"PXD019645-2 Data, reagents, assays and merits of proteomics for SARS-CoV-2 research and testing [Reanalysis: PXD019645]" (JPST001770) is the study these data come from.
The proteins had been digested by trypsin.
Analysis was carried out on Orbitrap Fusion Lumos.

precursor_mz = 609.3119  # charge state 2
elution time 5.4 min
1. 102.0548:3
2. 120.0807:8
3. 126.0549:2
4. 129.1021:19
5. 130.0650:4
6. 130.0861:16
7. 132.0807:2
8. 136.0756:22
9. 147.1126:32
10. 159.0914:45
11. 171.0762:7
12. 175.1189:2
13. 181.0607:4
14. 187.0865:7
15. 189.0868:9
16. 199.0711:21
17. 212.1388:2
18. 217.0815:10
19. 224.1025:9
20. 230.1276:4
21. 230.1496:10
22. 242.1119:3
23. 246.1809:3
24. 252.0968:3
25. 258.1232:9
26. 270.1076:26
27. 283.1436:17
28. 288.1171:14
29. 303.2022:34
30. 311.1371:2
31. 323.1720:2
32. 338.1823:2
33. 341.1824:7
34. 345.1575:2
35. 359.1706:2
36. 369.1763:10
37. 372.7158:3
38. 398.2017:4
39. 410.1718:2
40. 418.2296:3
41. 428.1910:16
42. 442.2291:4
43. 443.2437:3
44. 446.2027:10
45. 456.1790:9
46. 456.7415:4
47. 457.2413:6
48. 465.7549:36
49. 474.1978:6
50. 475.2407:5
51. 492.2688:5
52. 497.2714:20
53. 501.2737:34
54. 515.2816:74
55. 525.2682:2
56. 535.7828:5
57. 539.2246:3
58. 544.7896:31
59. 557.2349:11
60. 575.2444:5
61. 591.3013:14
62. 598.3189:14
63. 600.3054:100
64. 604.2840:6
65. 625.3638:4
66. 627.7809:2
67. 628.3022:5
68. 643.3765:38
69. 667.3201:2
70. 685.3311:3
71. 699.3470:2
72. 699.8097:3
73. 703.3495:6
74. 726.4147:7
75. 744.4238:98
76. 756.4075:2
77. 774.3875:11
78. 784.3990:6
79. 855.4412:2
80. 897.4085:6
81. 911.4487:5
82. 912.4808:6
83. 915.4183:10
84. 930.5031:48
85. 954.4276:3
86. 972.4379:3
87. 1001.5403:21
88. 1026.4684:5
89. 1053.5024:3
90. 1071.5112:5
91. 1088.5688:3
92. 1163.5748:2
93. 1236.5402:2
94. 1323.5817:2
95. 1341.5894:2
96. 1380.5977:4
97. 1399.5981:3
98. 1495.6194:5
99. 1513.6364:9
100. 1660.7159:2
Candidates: {"ESAWTKPDGVK": "near certain"}
Mods: none; Chemical formula: C54H84N14O18; Calculated mass: 1216.6088 Da; Error: +0.4 ppm; Share of listed intensity explained: 77%; Cleavages seen: 10 of 10; Measured neutral mass: 1216.609 Da
Annotated peaks: 102.0548 [a1] | 129.1021 [y1-18] | 130.0861 [y1-17] | 147.1126 [y1] | 159.0914 [W immonium] | 189.0868 [a2] | 199.0711 [b2-18] | 212.1388 [internal-TK-18] | 217.0815 [b2] | 230.1276 [internal-AW-28] | 230.1496 [internal-TK] | 246.1809 [y2] | 258.1232 [internal-AW] | 270.1076 [b3-18] | 288.1171 [b3] | 303.2022 [y3] | 341.1824 [internal-KPD] | 345.1575 [internal-SAW] | 359.1706 [internal-AWT] | 369.1763 [internal-PDGV] | 372.7158 [y7(2+)] | 398.2017 [internal-KPDG] | 418.2296 [y4] | 442.2291 [internal-TKPD] | 446.2027 [a4] | 457.2413 [y8-17(2+)] | 465.7549 [y8(2+)] | 474.1978 [b4] | 492.2688 [y9-18(2+)] | 497.2714 [y5-18] | 501.2737 [y9(2+)] | 515.2816 [y5] | 535.7828 [y10-18(2+)] | 544.7896 [y10(2+)] | 557.2349 [b5-18] | 575.2444 [b5] | 600.3054 [p-18(2+)] | 625.3638 [y6-18] | 643.3765 [y6] | 685.3311 [b6-18] | 726.4147 [y7-18] | 744.4238 [y7] | 897.4085 [b8-18] | 915.4183 [b8] | 930.5031 [y8] | 954.4276 [b9-18] | 972.4379 [b9] | 1001.5403 [y9] | 1053.5024 [b10-18] | 1071.5112 [b10] | 1088.5688 [y10]